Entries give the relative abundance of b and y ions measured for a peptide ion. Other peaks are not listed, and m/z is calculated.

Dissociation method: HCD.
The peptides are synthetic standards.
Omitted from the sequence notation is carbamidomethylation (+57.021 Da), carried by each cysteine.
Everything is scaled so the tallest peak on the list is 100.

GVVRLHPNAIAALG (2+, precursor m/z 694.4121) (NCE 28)
1199.701 3 b12+
1128.664 2 b11+
1057.626 3 b10+
944.542 2 b9+
873.505 1 b8+
759.462 1 b7+
726.414 5 y8+
665.901 1 y13++
662.410 23 b6+
656.896 23 b13++
600.354 100 b12++
564.835 81 b11++
529.317 40 b10++
525.351 2 b5+
515.319 17 y6+
472.775 44 b9++
444.282 1 y5+
437.256 9 b8++
412.267 1 b4+
380.235 1 b7++
331.198 1 y4+
260.160 1 y3+
256.166 2 b3+
189.123 4 y2+

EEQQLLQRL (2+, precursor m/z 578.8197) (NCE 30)
1027.589 1 y8+
1025.537 1 b8+
898.547 27 y7+
770.488 53 y6+
741.378 1 b6+
642.430 66 y5+
628.294 6 b5+
529.346 100 y4+
515.210 6 b4+
513.272 1 b8++
449.777 4 y7++
416.262 67 y3+
387.151 7 b3+
385.748 1 y6++
321.719 1 y5++
288.203 33 y2+
259.092 10 b2+
132.102 1 y1+

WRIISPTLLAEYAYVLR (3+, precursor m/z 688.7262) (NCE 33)
1280.736 9 b11+
1210.683 2 y10+
1151.693 7 b10+
1097.599 18 y9+
1080.656 14 b9+
984.515 78 y8+
967.572 75 b8+
913.478 100 y7+
854.488 39 b7+
784.435 80 y6+
656.388 14 b5+
640.872 4 b11++
621.372 56 y5+
576.350 5 b10++
569.356 11 b4+
550.335 43 y4+
540.832 11 b9++
484.290 25 b8++
456.272 1 b3+
427.748 9 b7++
387.271 16 y3+
377.224 1 b6++
343.188 1 b2+
288.203 11 y2+
175.119 15 y1+

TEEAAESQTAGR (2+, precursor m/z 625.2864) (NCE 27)
1148.518 1 y11+
1019.475 91 y10+
1018.432 1 b10+
947.395 2 b9+
890.433 74 y9+
846.348 1 b8+
819.396 92 y8+
748.358 87 y7+
718.289 2 b7+
631.257 8 b6+
619.316 81 y6+
574.763 2 y11++
532.284 17 y5+
510.241 10 y10++
502.214 16 b5+
445.720 1 y9++
431.177 29 b4+
410.201 3 y8++
404.225 21 y4+
374.683 2 y7++
360.140 49 b3+
303.178 12 y3+
232.140 14 y2+
231.098 100 b2+
175.119 4 y1+

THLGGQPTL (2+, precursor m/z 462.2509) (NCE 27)
792.400 10 b8+
691.352 2 b7+
685.388 1 y7+
594.299 100 b6+
466.241 6 b5+
409.219 3 b4+
396.704 20 b8++
352.198 15 b3+
346.180 8 b7++
330.202 33 y3+
297.653 6 b6++
239.114 29 b2+
233.150 7 y2+
132.102 13 y1+

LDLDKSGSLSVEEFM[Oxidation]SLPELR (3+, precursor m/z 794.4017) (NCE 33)
1520.748 1 b14+
1452.704 1 y12+
1373.679 5 b13+
1365.672 1 y11+
1266.604 4 y10+
1244.637 4 b12+
1137.561 7 y9+
1115.594 5 b11+
1016.526 11 b10+
1008.518 12 y8+
929.494 7 b9+
861.450 19 y7+
816.410 6 b8+
729.378 3 b7+
714.414 55 y6+
687.343 3 b13++
672.356 5 b6+
627.382 17 y5+
622.822 4 b12++
585.324 4 b5+
558.301 1 b11++
514.298 100 y4+
508.767 3 b10++
504.763 2 y8++
457.229 6 b4+
431.229 1 y7++
417.246 4 y3+
342.202 2 b3+
288.203 32 y2+
257.653 6 y4++
229.118 18 b2+
175.119 15 y1+

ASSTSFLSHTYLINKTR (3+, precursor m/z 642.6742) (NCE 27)
1295.627 1 b12+
1232.675 4 y10+
1182.543 1 b11+
1145.643 3 y9+
1008.584 7 y8+
927.989 22 y16++
907.536 7 y7+
884.473 100 y15++
840.957 54 y14++
790.433 85 y13++
746.917 43 y12++
744.473 8 y6+
673.383 29 y11++
631.389 11 y5+
616.841 28 y10++
573.325 10 y9++
518.305 12 y4+
504.795 2 y8++
434.188 1 b5+
404.262 2 y3+
372.740 2 y6++
347.156 1 b4+
316.198 3 y5++
276.167 3 y2+
246.108 1 b3+
175.119 4 y1+
159.076 28 b2+

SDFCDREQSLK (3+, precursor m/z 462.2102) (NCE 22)
649.296 22 y10++
604.330 1 y5+
591.782 100 y9++
518.248 19 y8++
438.233 6 y7++
380.719 1 y6++
350.135 1 b3+
347.229 1 y3+
203.066 18 b2+
147.113 4 y1+

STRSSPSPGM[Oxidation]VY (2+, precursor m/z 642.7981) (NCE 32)
1103.515 5 b11+
1096.509 1 y10+
1004.447 49 b10+
857.411 32 b9+
800.390 1 b8+
766.344 3 y7+
703.337 100 b7+
669.291 1 y6+
616.305 2 b6+
582.259 31 y5+
552.261 8 b11++
519.252 20 b5+
502.727 41 b10++
485.206 3 y4+
432.220 3 b4+
429.209 31 b9++
428.185 3 y3+
400.698 2 b8++
352.172 1 b7++
345.188 5 b3+
308.656 1 b6++
281.150 24 y2+
189.087 1 b2+
182.081 16 y1+

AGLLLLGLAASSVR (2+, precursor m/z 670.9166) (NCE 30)
1099.683 5 y11+
986.599 29 y10+
893.582 1 b10+
873.515 61 y9+
822.545 1 b9+
760.431 100 y8+
751.508 2 b8+
703.410 16 y7+
638.424 5 b7+
590.326 27 y6+
581.402 8 b6+
550.345 1 y11++
519.289 15 y5+
493.803 1 y10++
468.318 32 b5+
448.251 8 y4+
437.261 1 y9++
361.219 3 y3+
355.234 37 b4+
274.187 2 y2+
242.150 31 b3+
175.119 3 y1+

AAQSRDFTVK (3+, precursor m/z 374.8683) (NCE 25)
852.457 1 y7+
776.369 1 b7+
765.425 1 y6+
629.300 1 b6+
609.324 1 y5+
526.280 95 y9++
494.297 6 y4+
490.762 100 y8++
426.732 28 y7++
388.688 1 b7++
383.216 1 y6++
358.172 1 b4+
347.229 3 y3+
315.154 1 b6++
271.140 1 b3+
257.640 1 b5++
246.181 8 y2+
174.118 1 y3++
147.113 27 y1+
143.081 24 b2+

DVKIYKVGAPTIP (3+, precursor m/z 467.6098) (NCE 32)
1172.667 2 b11+
974.567 2 b9+
846.508 2 b7+
747.440 2 b6+
619.345 4 b5+
586.837 5 b11++
536.313 3 b10++
529.816 2 y10++
487.787 1 b9++
473.274 2 y9++
456.282 9 b4+
343.198 4 b3+
229.155 2 y2+
215.103 4 b2+
116.071 100 y1+